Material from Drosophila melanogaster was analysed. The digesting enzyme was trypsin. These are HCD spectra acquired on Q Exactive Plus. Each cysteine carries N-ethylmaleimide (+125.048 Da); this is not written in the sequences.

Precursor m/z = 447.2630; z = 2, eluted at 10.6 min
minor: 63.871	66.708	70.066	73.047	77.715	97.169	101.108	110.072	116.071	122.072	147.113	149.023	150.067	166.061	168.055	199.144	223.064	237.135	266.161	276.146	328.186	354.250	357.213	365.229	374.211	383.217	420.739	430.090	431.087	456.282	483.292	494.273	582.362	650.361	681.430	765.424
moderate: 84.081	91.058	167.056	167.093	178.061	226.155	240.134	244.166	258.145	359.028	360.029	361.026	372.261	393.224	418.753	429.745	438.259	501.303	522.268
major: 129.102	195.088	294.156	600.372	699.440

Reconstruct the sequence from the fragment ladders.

The 2+ precursor ion, m/z 447.2630, has neutral mass 892.511 Da.

Series: y; read from: C-terminus; start: water plus a proton (19.018):
y1 147.113: +128.095 = K
y2 244.166: +97.053 = P
y3 372.261: +128.095 = K
y4 501.303: +129.042 = E
y5 600.372: +99.069 = V
y6 699.440: +99.068 = V
From the last y ion to the intact peptide (MH+): 194.08 = possibly G + H (order not shown)

b ladder (N-terminus first), start = proton (1.007):
b2 195.088: +194.081 = possibly G + H (order not shown)
b3 294.156: +99.068 = V
b4 393.224: +99.068 = V
b5 522.268: +129.044 = E
b6 650.361: +128.093 = K
Step from the final b ion to the whole peptide (MH+ - H2O): 225.15 = possibly K + P (order not shown)

Result: [194.081 Da]VVEKPK, incomplete where a mass is shown.

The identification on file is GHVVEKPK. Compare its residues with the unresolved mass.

194.081 Da is GH, whose residues add up to 194.080.
Total: 892.513 Da calculated, 892.511 Da from the precursor.

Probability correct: 0.99
Fragment matches:
mz,ion
195.088,b2
699.440,y6
294.156,b3
600.372,y5
129.102,y1-H2O
244.166,y2
167.093,a2
438.259,precursor-H2O++
418.753,y7++
226.155,y2-H2O
372.261,y3
393.224,b4
240.134,int(EK-H2O)
84.081,imm K-NH3
258.145,int(EK)
522.268,b5
501.303,y4
328.186,int(VVE)
374.211,b7++
650.361,b6
266.161,a3
276.146,b3-H2O
70.066,imm P
199.144,int(VV)
456.282,int(VVEK)
110.072,imm H
147.113,y1
582.362,y5-H2O
101.108,imm K
365.229,a4
357.213,int(VEK)
483.292,y4-H2O
237.135,int(HV)
494.273,a5
681.430,y6-H2O
354.250,y3-H2O